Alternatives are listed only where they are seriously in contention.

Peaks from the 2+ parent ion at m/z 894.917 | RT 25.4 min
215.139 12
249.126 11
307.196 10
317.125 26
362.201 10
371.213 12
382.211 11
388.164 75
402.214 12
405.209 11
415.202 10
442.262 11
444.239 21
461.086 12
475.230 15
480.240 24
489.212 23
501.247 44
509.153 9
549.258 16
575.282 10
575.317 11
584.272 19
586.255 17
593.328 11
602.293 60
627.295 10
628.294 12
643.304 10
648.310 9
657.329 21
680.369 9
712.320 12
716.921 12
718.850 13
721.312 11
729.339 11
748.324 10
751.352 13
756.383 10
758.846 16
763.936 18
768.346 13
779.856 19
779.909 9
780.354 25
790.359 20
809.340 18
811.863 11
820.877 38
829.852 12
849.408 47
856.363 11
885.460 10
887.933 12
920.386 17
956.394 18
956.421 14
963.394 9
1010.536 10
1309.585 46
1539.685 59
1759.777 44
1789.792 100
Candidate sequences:
  AMNAITGMQDYLFTVN	0.99
Mods: none
Molecular formula: C78H121N19O25S2
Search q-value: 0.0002
Source protein: Uncharacterized protein (Amuc_1100, B2UR41)
Residues: 219-234
Taxon: Akkermansia muciniphila
Observed mass: 1787.819 Da
Termini: one end was not made by the enzyme
Order not fixed by the main ion series: A1-N3, G7-M8, Q9-D10, F13-N16
What each peak is:
ion	m/z
y4	480.240
y5	593.328
y6	756.383
b3	317.125
b4	388.164
b5	501.247
b6	602.293
b8	790.359
b12	1309.585
y5-H2O	575.317
b14-H2O	1539.685

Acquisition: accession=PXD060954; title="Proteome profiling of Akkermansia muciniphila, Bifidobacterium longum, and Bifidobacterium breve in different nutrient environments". Sample organism: Akkermansia muciniphila ATCC BAA-835. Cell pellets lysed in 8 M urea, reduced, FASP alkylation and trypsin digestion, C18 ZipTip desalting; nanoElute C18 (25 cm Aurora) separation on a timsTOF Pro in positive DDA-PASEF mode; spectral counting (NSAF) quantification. Conditions of this sample: strain: ATCC BAA-835; treatment: monoculture; medium: BHI base medium; material: cell pellet; time: 24 h. The protein sample was treated with trypsin for digestion. MS used: timsTOF Pro.